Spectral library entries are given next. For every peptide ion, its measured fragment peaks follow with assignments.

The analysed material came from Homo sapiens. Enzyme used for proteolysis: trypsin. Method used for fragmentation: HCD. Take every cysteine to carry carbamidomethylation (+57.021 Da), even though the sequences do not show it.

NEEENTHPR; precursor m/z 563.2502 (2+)
84.045 | 32 "immonium E-H2O"
84.081 | 67
86.097 | 31
87.056 | 49 "a1+"
88.040 | 32
93.265 | 14
101.072 | 100
102.055 | 31 "immonium E"
110.072 | 49 "immonium H"
112.051 | 25
112.088 | 27 "immonium R-NH3"
129.066 | 16
129.103 | 61
130.087 | 21
147.113 | 73
148.060 | 15
160.469 | 14
171.077 | 28
175.119 | 71 "y1+"
186.088 | 26
199.071 | 20
213.428 | 42
216.099 | 52 "a2+"
217.081 | 18
226.083 | 33 "b2-H2O+"
231.971 | 14
235.148 | 17
242.368 | 15
244.094 | 43 "b2+"
246.158 | 24
253.198 | 17
255.146 | 16 "y2-NH3+"
258.146 | 53
270.146 | 43
272.173 | 94 "y2+"
276.157 | 63
288.156 | 20
299.137 | 48
301.915 | 30
317.147 | 54
329.189 | 15
357.181 | 29
373.136 | 18 "b3+"
375.191 | 14
388.220 | 30
409.235 | 21 "y3+"
417.200 | 19
433.196 | 16 "y7-NH3++"
468.838 | 16
492.186 | 23
499.234 | 52
499.303 | 50
510.284 | 20 "y4+"
540.723 | 18
554.739 | 18 "prec-NH3++"
624.325 | 40 "y5+"
634.396 | 17
753.371 | 51 "y6+"
882.411 | 43 "y7+"
883.430 | 21
1021.454 | 17
P(correct): 99%

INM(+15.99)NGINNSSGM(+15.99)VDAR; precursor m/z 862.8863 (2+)
171.112 | 5 "int GI"
175.119 | 22 "y1+"
181.061 | 7
228.135 | 32 "b2+"
246.157 | 100 "y2+"
260.197 | 14
262.086 | 25 "int NM(+15.99)"
311.172 | 7 "b3-CH4SO+"
319.108 | 6 "int M(+15.99)NG"
361.183 | 33 "y3+"
369.222 | 15
371.157 | 6
375.171 | 17 "b3+"
387.167 | 6
433.147 | 7 "int NM(+15.99)NG"
444.125 | 6
448.182 | 6
460.253 | 17 "y4+"
465.206 | 5
501.213 | 9
512.179 | 8
529.210 | 20 "b5-NH3+"
530.205 | 8
546.236 | 12 "b5+"
572.217 | 7
594.340 | 16
597.271 | 6
600.310 | 12 "y6-CH4SO+"
604.155 | 10
614.299 | 7
642.290 | 8 "b6-NH3+"
643.272 | 6
664.309 | 22 "y6+"
665.364 | 6
687.344 | 13 "y7-CH4SO+"
749.822 | 7
751.342 | 29 "y7+"
774.374 | 24 "y8-CH4SO+"
799.394 | 10
803.853 | 6
812.866 | 20
822.872 | 6
838.375 | 34 "y8+"
845.370 | 7
854.380 | 10 "prec-NH3++"
881.453 | 6
888.418 | 20 "y9-CH4SO+"
935.395 | 6 "y9-NH3+"
952.416 | 35 "y9+"
985.433 | 9
1002.462 | 48 "y10-CH4SO+"
1049.430 | 16 "y10-NH3+"
1066.460 | 70 "y10+"
1115.549 | 9 "y11-CH4SO+"
1172.570 | 16 "y12-CH4SO+"
1179.549 | 12 "y11+"
1183.572 | 9
1236.570 | 19 "y12+"
1286.611 | 13 "y13-CH4SO+"
1287.599 | 14
1333.584 | 6 "y13-NH3+"
1350.607 | 12 "y13+"
1351.603 | 19 "y13+ 13C"
1355.608 | 6
P(correct): 99%

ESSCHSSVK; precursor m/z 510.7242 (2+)
72.082 | 11 "immonium V"
84.045 | 10 "immonium E-H2O"
84.082 | 60 "immonium K-NH3"
101.108 | 6 "immonium K"
102.056 | 30 "a1+"
110.072 | 22 "immonium H"
129.103 | 79 "y1-H2O+"
130.087 | 56 "y1-NH3+"
133.044 | 5 "immonium C(cam)"
136.063 | 19
136.076 | 10
147.113 | 100 "y1+"
152.057 | 17
171.077 | 11
175.120 | 10
189.089 | 6 "a2+"
199.072 | 11 "b2-H2O+"
200.104 | 8
207.114 | 16
218.150 | 6
235.108 | 24
239.115 | 7
240.135 | 11
241.083 | 5
246.182 | 7 "y2+"
258.145 | 44
276.156 | 37
310.177 | 8
311.182 | 13
333.215 | 6 "y3+"
347.195 | 9
359.171 | 6 "y6++"
364.162 | 5
379.860 | 5
398.859 | 10
402.688 | 11 "y7++"
411.875 | 6
412.255 | 8
416.868 | 38
420.249 | 16 "y4+"
434.878 | 15
446.199 | 16 "y8++"
461.716 | 6
487.852 | 6
492.267 | 15
492.721 | 16
492.844 | 82
493.254 | 21
501.721 | 55 "prec-H2O++"
528.866 | 13
555.199 | 8
557.303 | 15 "y5+"
615.282 | 8
616.277 | 6
716.326 | 6
717.335 | 6 "y6+"
739.244 | 9
744.312 | 16
757.259 | 8 "b7-H2O+"
804.373 | 6 "y7+"
838.316 | 7
845.366 | 5
873.363 | 10
891.400 | 6 "y8+"
P(correct): 99%

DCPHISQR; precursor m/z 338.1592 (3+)
72.082 | 39
74.061 | 6
84.045 | 13 "immonium Q-NH3"
84.082 | 33
86.097 | 100 "immonium L/I"
88.040 | 42 "a1+"
92.017 | 5
97.040 | 5
98.024 | 6
101.072 | 7 "immonium Q"
102.056 | 7
110.072 | 39 "immonium H"
112.088 | 9 "immonium R-NH3"
115.051 | 6
116.017 | 7
120.081 | 24
125.035 | 23
129.103 | 27
130.087 | 12
132.102 | 7
133.043 | 5 "immonium C(cam)"
133.061 | 73
136.062 | 14
136.076 | 6
141.066 | 5
143.118 | 5
147.113 | 16
157.134 | 6
158.093 | 6 "y1-NH3+"
159.077 | 19
162.103 | 4
165.103 | 9
166.062 | 23
173.129 | 4 "int IS-CO"
175.120 | 40 "y1+"
187.145 | 9
197.128 | 6
201.125 | 11 "int IS"
207.125 | 14 "int PH-CO"
223.155 | 14 "int HI-CO"
235.120 | 58 "int PH"
248.070 | 6 "a2+"
251.150 | 9 "int HI"
259.039 | 5
276.066 | 6 "b2+"
286.154 | 7 "y2-NH3+"
303.180 | 8 "y2+"
320.681 | 83 "y5++"
325.672 | 5
348.198 | 6
360.700 | 5
369.207 | 50 "y6++"
385.257 | 10
390.210 | 53 "y3+"
401.215 | 18
446.236 | 6
462.267 | 13
503.295 | 71 "y4+"
545.266 | 8
558.291 | 6
563.317 | 7
575.318 | 6
605.330 | 9
640.355 | 19 "y5+"
P(correct): 99%

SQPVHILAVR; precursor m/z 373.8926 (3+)
84.045 | 10 "immonium Q-NH3"
84.082 | 25
86.097 | 100 "immonium L/I"
88.040 | 6
101.072 | 6 "immonium Q"
102.056 | 5
105.067 | 75
110.072 | 52 "immonium H"
120.081 | 32
126.056 | 4
129.103 | 30
130.087 | 13
136.062 | 10
136.076 | 8
138.067 | 5
141.103 | 15
143.118 | 5
147.113 | 26
152.057 | 10
157.134 | 15 "int LA-CO"
158.093 | 6 "y1-NH3+"
164.035 | 8
169.098 | 14
169.134 | 29 "int PV-CO"
173.129 | 6
175.120 | 33 "y1+"
181.061 | 22
185.129 | 4 "int LA"
187.108 | 8
187.145 | 5
197.129 | 10 "int PV"
199.072 | 8 "b2-NH3+"
199.182 | 4
200.140 | 8
201.124 | 5
204.135 | 7
215.140 | 5
216.098 | 22 "b2+"
223.156 | 17 "int HI-CO"
227.103 | 5
237.135 | 7 "int VH"
251.151 | 13 "int HI"
260.198 | 6
265.129 | 7
272.173 | 6
274.189 | 5 "y2+"
334.188 | 11 "int PVH"
345.226 | 13 "y3+"
354.730 | 62 "y6++"
355.197 | 13
355.241 | 16
356.071 | 6
404.265 | 5 "y7++"
409.257 | 9
428.291 | 4
451.271 | 4
452.792 | 9 "y8++"
458.310 | 45 "y4+"
571.394 | 40 "y5+"
579.329 | 11
646.418 | 4
650.363 | 19
708.454 | 25 "y6+"
807.519 | 5 "y7+"
P(correct): 99%